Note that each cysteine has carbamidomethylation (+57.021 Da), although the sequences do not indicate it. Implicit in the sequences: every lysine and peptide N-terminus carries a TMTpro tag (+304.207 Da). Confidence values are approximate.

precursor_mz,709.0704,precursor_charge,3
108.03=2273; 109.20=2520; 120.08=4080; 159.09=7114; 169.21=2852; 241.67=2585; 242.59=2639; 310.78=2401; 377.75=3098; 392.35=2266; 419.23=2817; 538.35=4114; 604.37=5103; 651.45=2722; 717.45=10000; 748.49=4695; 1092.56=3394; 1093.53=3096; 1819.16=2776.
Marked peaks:
Imm-W 159.09
y2 538.35
b3 604.37
y3 651.45
b4 717.45
y4 748.49
b7 1092.56
Candidate sequences: {"GELLMEDVWPLSK": 0.99}
Chemical formula: C85[13C]14H159N17[15N]4O27S; Calculated monoisotopic mass: 2124.1786 Da; Precursor mass error: +5.1 ppm; Cleavages seen: 6 of 12; Source protein: ATP-binding cassette sub-family C member 5 (Abcc5, Q9R1X5); Protein's organism: Mus musculus; Precursor neutral mass: 2124.189 Da; Order taken from the database: G1-L3, M5-D7, V8-W9, S12-K13

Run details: Sample from Mus musculus. Peptides were generated by digestion with trypsin. The data come from Orbitrap Fusion Lumos.